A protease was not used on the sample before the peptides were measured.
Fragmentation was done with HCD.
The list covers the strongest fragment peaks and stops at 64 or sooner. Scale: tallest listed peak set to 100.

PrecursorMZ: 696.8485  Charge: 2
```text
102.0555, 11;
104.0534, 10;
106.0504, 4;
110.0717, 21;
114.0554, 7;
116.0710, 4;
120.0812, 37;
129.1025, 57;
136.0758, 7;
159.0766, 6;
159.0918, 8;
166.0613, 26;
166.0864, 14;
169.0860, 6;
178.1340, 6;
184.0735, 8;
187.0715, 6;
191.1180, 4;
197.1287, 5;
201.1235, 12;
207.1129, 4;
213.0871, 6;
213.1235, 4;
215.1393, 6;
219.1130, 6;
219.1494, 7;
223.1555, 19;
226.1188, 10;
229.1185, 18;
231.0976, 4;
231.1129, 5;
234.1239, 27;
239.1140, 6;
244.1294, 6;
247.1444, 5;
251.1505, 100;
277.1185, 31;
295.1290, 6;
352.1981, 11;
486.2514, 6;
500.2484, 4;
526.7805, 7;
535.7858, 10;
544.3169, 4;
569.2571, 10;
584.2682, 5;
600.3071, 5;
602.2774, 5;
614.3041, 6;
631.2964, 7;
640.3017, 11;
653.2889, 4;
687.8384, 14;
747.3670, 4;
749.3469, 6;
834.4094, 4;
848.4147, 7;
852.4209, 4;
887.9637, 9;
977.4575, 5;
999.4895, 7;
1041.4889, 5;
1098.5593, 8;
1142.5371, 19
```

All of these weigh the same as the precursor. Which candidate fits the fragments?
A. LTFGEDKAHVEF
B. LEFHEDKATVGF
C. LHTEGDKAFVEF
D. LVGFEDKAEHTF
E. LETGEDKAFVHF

Answer C: LHTEGDKAFVEF. The matched b and y ions number 8 for A, 3 for B, 13 for C, 3 for D and 3 for E.

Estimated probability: 99%
What each peak is: imm(E) = 102.0555, imm(H) = 110.0717, imm(F) = 120.0812, internal-EG-CO = 159.0766, y1 = 166.0864, internal-EG = 187.0715, internal-AF-CO = 191.1180, internal-VE-CO = 201.1235, internal-TE-H2O = 213.0871, internal-AF = 219.1130, internal-FV-CO = 219.1494, a2 = 223.1555, internal-VE = 229.1185, internal-TE = 231.0976, internal-HT = 239.1140, internal-DK = 244.1294, internal-FV = 247.1444, b2 = 251.1505, y2-H2O = 277.1185, y2 = 295.1290, b3 = 352.1981, b9 2+ = 500.2484, b11 2+ = 614.3041, y11-H2O 2+ = 631.2964, y11 2+ = 640.3017, b6 = 653.2889, p-H2O 2+ = 687.8384, b8-H2O = 834.4094, b8 = 852.4209, b9 = 999.4895, y9 = 1041.4889, b10 = 1098.5593, y10 = 1142.5371